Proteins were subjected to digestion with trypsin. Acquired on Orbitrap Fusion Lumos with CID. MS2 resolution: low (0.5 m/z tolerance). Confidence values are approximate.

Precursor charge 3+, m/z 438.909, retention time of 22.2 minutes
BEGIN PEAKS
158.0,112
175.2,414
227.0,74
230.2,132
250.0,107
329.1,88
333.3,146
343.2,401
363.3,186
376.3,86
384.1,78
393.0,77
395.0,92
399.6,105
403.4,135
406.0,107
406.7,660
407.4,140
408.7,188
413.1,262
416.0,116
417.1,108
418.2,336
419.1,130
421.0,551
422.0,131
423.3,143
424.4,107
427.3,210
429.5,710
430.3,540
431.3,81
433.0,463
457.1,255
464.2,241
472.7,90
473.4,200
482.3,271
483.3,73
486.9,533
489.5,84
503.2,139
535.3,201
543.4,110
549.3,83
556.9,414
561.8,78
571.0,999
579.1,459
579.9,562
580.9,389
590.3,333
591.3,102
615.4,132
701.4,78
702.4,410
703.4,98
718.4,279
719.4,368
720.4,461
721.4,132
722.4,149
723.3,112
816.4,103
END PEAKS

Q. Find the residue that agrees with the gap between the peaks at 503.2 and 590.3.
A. Here the gap is 87.1, a match for serine (S) with its residue mass of 87.0.

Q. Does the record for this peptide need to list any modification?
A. Yep: a TMT 6/10/11-plex tag on the N-terminus and carbamidomethylation on C6.

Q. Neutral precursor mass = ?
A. 1313.705 Da [(m/z − 1.00728) × 3].

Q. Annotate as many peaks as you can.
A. y1 = 175.2, y4 = 503.2, y5 = 590.3, y6 = 719.4, y7 = 816.4, y7^2 = 408.7, b4^2 = 363.3, b5^2 = 406.7, b7^2 = 535.3, b8^2 = 571.0, y6-H2O = 701.4, b2-NH3 = 482.3, b8-H2O^2 = 561.8, y3 or b1 = 343.2, y8^2 or b6^2 = 486.9, prec-H2O^3 = 433.0, b2-NH3 M+1 = 483.3, y5 M+1 = 591.3

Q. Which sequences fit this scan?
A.
1. (+229.16)-LRPESC(+57.02)PAR, very strong

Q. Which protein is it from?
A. Agrin (AGRN, O00468), residues 344 to 352.